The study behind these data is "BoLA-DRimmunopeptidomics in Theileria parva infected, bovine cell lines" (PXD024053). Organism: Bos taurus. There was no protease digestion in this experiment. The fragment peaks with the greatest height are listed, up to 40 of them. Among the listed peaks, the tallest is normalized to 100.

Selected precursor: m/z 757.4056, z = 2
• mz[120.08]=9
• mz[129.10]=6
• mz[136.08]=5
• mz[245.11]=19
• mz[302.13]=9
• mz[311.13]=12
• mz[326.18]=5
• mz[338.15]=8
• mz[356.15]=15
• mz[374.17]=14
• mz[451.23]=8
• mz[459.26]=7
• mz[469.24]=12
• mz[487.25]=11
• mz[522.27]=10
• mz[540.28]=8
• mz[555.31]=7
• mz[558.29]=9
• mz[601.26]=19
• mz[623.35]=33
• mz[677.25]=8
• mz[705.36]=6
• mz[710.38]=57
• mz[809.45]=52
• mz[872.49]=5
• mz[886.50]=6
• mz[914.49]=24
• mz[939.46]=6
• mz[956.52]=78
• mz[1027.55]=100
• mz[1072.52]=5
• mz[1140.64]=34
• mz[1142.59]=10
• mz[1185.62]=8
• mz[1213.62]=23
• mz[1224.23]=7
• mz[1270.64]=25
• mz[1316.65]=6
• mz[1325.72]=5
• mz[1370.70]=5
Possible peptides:
1. STGGALAFVSPSLAVH	99%
Chemical formula: C68H108N18O21; Intensity explained: 65%; Backbone bonds with an ion: 8 of 15; Protein: GATA zinc finger domain containing 2A (GATAD2A, A0A3S5ZPD8); Protein's organism: Bos taurus; Observed mass: 1512.797 Da
Interpreted peaks:
120.08,immonium F
326.18,y3
356.15,b5-H2O
374.17,b5
459.26,a6
469.24,b6-H2O
487.25,b6
540.28,b7-H2O
558.29,b7
623.35,y6
705.36,b8
710.38,y7
809.45,y8
956.52,y9
1027.55,y10
1140.64,y11
1325.72,y14
Likely co-fragmented peptide: TPMLMRALPMAGPE (2+), giving y2 245.11, y3 302.13, y6 601.26, b8 914.49, y10 1072.52, b10 1142.59, b11 1213.62, b12 1270.64, y12 1316.65